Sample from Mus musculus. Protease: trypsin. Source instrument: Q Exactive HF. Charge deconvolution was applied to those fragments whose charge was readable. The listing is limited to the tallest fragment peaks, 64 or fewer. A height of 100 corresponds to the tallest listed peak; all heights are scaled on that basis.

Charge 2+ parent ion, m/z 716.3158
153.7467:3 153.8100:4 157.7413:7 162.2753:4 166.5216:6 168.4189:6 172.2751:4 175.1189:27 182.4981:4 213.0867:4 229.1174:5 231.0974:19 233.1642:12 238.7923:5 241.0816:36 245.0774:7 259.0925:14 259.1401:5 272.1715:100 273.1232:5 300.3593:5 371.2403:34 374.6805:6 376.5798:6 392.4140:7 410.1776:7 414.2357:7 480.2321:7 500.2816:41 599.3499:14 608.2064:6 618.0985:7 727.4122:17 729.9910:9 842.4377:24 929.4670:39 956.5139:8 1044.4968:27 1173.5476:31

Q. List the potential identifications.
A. EEEDSDQVEVPR (confidence 99%)

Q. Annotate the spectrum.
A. 272.1715 [y2] | 500.2816 [y4] | 929.4670 [y8] | 241.0816 [b2-H2O] | 371.2403 [y3] | 1173.5476 [y10] | 1044.4968 [y9] | 175.1189 [y1] | 842.4377 [y7] | 231.0974 [a2] | 727.4122 [y6] | 599.3499 [y5] | 259.0925 [b2] | 245.0774 [ED internal] | 229.1174 [VE internal]

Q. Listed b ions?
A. b2.

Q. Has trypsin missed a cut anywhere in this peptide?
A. None.